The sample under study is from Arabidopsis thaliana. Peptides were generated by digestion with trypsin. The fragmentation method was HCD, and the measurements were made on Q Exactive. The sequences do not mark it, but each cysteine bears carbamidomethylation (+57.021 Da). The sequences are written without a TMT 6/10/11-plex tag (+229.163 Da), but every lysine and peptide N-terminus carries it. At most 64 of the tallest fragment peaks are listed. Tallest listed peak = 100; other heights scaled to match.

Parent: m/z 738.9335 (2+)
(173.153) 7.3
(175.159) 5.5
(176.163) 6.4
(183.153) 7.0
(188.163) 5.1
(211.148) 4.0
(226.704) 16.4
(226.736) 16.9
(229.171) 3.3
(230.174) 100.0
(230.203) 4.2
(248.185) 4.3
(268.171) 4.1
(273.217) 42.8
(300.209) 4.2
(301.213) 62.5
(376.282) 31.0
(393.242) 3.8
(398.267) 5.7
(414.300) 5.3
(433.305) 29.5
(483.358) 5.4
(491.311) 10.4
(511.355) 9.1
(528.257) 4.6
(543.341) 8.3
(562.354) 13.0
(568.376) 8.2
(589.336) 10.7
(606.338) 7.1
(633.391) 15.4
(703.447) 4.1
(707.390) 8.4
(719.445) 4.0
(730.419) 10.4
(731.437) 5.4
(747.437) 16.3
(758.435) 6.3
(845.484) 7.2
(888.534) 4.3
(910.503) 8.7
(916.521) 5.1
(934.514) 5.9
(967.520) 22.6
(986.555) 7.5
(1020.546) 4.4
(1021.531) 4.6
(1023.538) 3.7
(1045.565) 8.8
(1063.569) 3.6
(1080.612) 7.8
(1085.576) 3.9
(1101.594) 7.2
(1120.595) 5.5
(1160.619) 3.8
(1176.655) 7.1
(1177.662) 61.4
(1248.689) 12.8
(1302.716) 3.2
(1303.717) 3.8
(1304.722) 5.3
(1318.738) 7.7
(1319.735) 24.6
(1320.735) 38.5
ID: ALESQIDDK
Probability correct: 99%
Lower-ranked matches: n/a
Modified residues: only the fixed ones
Intensity explained: 41%
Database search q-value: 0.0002
Peak annotations: [(230.174, "whole tag"), (273.217, "a1"), (301.213, "b1"), (376.282, "y1"), (414.300, "b2"), (491.311, "y2"), (543.341, "b3"), (606.338, "y3"), (730.419, "precursor-NH3^2"), (758.435, "b5"), (916.521, "y6-H2O"), (934.514, "y6"), (986.555, "b7"), (1045.565, "y7-H2O"), (1063.569, "y7"), (1101.594, "b8"), (1176.655, "y8")]
Probable co-eluting peptide: APLGYNAEGK (2+, m/z 739.44): b2 398.267, y2 433.305, b3 511.355, y3 562.354, b4 568.376, y4 633.391, b5 731.437, y5 747.437, b6 845.484, y6 910.503, y7 967.520, y8 1080.612, y9 1177.662